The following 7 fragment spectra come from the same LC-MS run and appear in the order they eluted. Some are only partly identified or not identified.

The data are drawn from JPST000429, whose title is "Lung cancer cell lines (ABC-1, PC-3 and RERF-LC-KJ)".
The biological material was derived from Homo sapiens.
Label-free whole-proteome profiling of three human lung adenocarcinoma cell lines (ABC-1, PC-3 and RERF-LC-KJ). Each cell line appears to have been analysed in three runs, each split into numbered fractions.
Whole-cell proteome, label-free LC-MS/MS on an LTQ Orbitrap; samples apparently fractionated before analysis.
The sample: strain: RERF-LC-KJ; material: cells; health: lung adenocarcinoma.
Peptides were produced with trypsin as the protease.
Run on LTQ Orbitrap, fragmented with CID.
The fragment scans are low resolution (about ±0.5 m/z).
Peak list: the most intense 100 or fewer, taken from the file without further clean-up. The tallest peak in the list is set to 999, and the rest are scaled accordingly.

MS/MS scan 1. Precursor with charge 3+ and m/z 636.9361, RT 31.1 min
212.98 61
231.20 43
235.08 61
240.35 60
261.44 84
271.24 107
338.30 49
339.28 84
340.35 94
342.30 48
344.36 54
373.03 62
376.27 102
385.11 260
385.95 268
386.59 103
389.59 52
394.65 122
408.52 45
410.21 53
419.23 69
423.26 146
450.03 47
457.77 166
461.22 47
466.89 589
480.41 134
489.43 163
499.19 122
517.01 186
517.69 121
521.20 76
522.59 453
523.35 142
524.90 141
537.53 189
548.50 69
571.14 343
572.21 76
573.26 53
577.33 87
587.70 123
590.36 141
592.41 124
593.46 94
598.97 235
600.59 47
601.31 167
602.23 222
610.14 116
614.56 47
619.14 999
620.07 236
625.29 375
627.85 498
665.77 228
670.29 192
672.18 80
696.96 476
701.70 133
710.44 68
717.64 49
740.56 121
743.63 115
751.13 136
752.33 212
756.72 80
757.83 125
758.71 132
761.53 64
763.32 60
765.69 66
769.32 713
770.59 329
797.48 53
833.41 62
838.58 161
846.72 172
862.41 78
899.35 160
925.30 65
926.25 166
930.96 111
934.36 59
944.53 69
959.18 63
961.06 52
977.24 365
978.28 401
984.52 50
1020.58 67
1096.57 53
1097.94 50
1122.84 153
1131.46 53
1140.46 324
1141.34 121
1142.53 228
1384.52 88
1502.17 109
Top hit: no confident match
Precursor neutral mass: 1907.786 Da

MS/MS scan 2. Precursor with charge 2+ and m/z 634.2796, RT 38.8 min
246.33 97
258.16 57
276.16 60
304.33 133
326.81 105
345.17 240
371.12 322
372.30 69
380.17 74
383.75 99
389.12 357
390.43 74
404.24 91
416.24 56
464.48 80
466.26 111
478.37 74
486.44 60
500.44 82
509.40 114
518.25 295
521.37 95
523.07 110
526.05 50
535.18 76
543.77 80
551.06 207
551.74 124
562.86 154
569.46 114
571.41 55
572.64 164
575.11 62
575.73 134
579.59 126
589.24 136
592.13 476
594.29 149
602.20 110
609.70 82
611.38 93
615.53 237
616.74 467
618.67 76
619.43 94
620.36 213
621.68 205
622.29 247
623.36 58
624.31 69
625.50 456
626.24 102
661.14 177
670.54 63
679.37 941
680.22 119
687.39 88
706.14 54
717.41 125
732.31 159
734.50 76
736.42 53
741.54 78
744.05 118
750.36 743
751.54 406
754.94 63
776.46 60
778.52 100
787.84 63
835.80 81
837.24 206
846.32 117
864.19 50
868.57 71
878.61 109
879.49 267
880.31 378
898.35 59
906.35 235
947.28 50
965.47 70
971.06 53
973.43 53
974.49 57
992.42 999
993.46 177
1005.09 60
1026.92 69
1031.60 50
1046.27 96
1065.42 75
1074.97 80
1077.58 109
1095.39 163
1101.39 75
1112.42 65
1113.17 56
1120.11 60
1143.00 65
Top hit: C[+71.0371]TLEAGAM[+15.9949]TFH
How sure: 0.90
Species: Homo sapiens
Precursor neutral mass: 1266.545 Da
Peak identities: {"258.16": "b_2-18", "276.16": "b_2", "371.12": "b_3-18", "372.30": "b_3-18 iso1", "389.12": "b_3", "404.24": "y_3", "518.25": "b_4", "551.06": "y_4", "571.41": "b_5-18", "589.24": "b_5", "622.29": "y_5", "623.36": "y_5 iso1", "625.50": "p-18(2+)", "679.37": "y_6", "680.22": "y_6 iso1", "717.41": "b_7", "732.31": "y_7-18", "750.36": "y_7", "751.54": "y_7 iso1", "846.32": "b_8-18", "879.49": "y_8", "947.28": "b_9-18", "965.47": "b_9", "974.49": "y_9-18", "992.42": "y_9", "993.46": "y_9 iso1", "1112.42": "b_10"}

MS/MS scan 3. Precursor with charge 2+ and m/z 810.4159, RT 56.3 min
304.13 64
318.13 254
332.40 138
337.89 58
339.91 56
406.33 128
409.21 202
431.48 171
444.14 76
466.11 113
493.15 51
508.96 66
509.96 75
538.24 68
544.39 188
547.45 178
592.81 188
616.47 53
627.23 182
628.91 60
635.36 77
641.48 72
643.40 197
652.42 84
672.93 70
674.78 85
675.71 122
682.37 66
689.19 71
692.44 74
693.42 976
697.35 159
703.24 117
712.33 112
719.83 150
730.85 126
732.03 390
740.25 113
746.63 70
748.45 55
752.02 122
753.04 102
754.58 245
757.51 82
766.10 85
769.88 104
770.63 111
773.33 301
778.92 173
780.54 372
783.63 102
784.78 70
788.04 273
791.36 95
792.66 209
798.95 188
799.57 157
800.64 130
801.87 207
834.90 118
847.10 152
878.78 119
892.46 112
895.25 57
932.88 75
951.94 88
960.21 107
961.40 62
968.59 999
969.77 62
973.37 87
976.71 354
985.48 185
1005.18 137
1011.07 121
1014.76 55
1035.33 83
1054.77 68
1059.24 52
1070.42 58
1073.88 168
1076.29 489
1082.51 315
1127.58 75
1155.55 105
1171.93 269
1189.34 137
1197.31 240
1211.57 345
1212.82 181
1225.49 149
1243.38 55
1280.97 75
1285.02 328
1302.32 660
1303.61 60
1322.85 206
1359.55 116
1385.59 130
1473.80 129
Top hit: AYC[+71.0371]ENPDIVLIGNK
How sure: 0.90
Species: Homo sapiens
Precursor neutral mass: 1618.817 Da
Peak identities: {"318.13": "y_3", "409.21": "b_3", "538.24": "b_4", "544.39": "y_5", "635.36": "b_5-17", "643.40": "y_6", "652.42": "b_5", "693.42": "y_12(2+)", "968.59": "y_9", "969.77": "y_9 iso1", "1076.29": "b_9", "1082.51": "y_10", "1189.34": "b_10", "1211.57": "y_11", "1302.32": "b_11", "1359.55": "b_12", "1385.59": "y_12", "1473.80": "b_13"}

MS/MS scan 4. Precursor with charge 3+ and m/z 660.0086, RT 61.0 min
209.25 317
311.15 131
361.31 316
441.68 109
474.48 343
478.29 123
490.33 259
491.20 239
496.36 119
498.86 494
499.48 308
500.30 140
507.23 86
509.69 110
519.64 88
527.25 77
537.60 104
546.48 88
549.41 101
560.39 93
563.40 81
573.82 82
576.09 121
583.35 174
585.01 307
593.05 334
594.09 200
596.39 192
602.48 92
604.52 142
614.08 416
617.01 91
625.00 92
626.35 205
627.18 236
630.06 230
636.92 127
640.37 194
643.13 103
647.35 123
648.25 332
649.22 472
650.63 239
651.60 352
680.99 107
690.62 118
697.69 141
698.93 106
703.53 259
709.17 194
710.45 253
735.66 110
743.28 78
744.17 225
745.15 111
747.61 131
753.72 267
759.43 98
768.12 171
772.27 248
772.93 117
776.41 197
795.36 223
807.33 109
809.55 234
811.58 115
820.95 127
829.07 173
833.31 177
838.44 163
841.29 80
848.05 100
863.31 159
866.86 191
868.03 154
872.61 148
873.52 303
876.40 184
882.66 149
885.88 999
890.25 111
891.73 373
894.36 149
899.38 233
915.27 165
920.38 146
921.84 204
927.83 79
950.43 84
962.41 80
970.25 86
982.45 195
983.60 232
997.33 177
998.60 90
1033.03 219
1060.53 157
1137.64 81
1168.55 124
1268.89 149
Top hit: HALNFGIGGDGTQHVLWR
How sure: 0.99
Precursor error: +3.6 ppm
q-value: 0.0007
Species: Homo sapiens
Precursor neutral mass: 1977.004 Da
Peptide ends: one end was not made by the enzyme
Peak identities: {"209.25": "b_2", "361.31": "y_2", "474.48": "y_3", "498.86": "y_8(2+)", "583.35": "b_5", "585.01": "y_10(2+)", "640.37": "b_6", "703.53": "b_14(2+)", "710.45": "y_5", "772.27": "y_14(2+)", "809.55": "b_16(2+)", "829.07": "y_15(2+)", "838.44": "y_6", "885.88": "y_16(2+)"}

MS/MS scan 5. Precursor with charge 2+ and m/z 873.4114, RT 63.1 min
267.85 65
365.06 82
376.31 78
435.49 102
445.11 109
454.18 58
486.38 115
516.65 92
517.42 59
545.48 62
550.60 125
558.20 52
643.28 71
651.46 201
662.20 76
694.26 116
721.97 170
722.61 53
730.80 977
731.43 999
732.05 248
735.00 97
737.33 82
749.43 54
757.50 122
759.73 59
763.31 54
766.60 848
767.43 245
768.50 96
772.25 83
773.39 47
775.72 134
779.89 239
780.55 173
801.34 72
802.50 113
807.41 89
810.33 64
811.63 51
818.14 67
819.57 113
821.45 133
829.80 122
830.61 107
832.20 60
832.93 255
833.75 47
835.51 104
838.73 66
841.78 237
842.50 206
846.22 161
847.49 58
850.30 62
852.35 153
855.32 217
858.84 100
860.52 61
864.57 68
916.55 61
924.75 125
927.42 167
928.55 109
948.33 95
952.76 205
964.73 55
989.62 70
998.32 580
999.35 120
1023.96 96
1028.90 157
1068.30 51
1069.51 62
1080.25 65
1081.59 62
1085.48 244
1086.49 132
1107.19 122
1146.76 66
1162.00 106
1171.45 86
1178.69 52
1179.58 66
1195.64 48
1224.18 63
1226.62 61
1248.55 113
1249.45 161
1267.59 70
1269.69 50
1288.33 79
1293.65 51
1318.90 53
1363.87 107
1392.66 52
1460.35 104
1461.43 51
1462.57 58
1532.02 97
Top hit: LTAPDYSAFETDIM[Oxidation]R
How sure: 0.99
Precursor error: +6.0 ppm
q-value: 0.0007
Species: Homo sapiens
Precursor neutral mass: 1744.808 Da
Peptide ends: one end was not made by the enzyme
Peak identities: {"643.28": "b_6-18", "651.46": "y_5", "730.80": "y_12(2+)", "763.31": "y_6-17", "766.60": "y_13(2+)", "780.55": "y_6", "801.34": "b_8-18", "819.57": "b_8", "864.57": "p-18(2+)", "927.42": "y_7", "928.55": "y_7 iso1", "948.33": "b_9-18", "998.32": "y_8", "999.35": "y_8 iso1", "1085.48": "y_9", "1086.49": "y_9 iso1", "1178.69": "b_11-18", "1248.55": "y_10", "1293.65": "b_12-18"}

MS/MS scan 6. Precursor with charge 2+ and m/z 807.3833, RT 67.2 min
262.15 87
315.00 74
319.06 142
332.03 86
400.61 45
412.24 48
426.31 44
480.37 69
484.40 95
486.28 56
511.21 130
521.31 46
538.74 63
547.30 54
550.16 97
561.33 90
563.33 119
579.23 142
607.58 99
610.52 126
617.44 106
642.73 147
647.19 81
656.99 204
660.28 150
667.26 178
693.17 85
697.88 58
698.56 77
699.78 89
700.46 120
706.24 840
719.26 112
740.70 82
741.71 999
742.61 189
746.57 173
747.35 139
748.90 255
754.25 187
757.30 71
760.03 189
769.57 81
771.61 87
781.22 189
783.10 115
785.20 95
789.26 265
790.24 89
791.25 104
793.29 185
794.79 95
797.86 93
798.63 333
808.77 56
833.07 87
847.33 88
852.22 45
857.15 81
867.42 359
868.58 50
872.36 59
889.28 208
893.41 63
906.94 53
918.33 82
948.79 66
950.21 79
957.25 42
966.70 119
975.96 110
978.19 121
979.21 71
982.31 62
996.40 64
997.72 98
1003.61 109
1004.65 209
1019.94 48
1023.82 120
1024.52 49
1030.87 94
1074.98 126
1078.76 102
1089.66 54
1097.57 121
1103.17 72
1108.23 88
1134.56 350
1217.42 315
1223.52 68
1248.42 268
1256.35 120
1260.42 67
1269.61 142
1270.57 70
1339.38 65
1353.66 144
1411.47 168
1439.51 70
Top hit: AVPEAAAM[Oxidation]DYVGGYAL
How sure: 0.90
Precursor error: +4.8 ppm
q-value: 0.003
Species: Homo sapiens
Precursor neutral mass: 1612.752 Da
Peptide ends: one end was not made by the enzyme
Peak identities: {"480.37": "y_5", "511.21": "a_6", "521.31": "b_6-18", "579.23": "y_6", "757.30": "b_8", "798.63": "p-18(2+)", "857.15": "y_8", "872.36": "b_9", "1134.56": "b_11", "1217.42": "y_12", "1248.42": "b_13", "1411.47": "b_14"}

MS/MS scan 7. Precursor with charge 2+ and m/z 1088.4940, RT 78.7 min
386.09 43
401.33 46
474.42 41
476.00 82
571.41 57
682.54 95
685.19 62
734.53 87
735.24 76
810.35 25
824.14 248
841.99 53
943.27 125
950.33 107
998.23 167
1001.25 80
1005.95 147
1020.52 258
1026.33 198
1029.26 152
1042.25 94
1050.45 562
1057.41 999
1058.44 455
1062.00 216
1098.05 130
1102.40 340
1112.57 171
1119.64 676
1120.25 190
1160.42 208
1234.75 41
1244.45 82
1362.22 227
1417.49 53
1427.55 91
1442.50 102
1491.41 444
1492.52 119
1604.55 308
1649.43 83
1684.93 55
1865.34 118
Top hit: YLSQEEAQAVDQELFNEY
How sure: 0.90
Precursor error: +4.2 ppm
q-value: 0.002
Species: Homo sapiens
Precursor neutral mass: 2174.973 Da
Peptide ends: one end was not made by the enzyme
Peak identities: {"685.19": "y_5", "1020.52": "b_9", "1057.41": "y_8", "1058.44": "y_8 iso1", "1102.40": "b_10-17", "1119.64": "b_10", "1234.75": "b_11", "1491.41": "b_13", "1492.52": "b_13 iso1", "1604.55": "b_14", "1684.93": "y_14"}